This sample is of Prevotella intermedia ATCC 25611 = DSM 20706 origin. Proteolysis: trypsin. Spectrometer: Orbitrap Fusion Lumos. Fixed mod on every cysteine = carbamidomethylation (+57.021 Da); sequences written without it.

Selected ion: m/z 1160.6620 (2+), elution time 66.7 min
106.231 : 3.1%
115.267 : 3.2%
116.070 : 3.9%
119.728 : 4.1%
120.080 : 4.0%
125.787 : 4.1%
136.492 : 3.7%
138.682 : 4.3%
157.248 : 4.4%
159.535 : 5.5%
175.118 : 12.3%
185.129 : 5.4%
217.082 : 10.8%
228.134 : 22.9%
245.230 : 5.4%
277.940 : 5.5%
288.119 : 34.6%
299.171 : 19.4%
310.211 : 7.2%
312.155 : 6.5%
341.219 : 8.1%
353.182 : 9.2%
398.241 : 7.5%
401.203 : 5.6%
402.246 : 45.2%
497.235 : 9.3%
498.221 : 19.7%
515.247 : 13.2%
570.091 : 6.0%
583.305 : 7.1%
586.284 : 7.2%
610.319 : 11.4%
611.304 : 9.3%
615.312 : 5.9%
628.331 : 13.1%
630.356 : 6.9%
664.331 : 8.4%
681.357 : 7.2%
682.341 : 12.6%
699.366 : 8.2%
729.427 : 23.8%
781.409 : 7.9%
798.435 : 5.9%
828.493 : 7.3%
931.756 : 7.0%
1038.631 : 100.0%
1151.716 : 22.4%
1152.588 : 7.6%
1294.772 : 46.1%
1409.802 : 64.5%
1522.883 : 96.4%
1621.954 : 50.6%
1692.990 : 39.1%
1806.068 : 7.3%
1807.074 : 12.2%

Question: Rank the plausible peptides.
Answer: SEALNLAVIDELPLVIIDVQR [0.95]

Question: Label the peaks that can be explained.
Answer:
1522.883: y_13
1409.802: y_12
1621.954: y_14
1294.772: y_11
402.246: y_3
1692.990: y_15
288.119: b_3
228.134: int LN
498.221: b_5-NH3
299.171: int ALN
515.247: b_5
628.331: b_6
682.341: b_7-NH3
175.118: y_1
1807.074: y_16 isotope
610.319: b_6-H2O
217.082: b_2
611.304: b_6-NH3
497.235: b_5-H2O
699.366: b_7
341.219: int LNL
781.409: b_8-NH3
398.241: int NLAV
1806.068: y_16
310.211: int PLV
681.357: b_7-H2O
630.356: y_5
798.435: b_8
401.203: b_4
185.129: int AL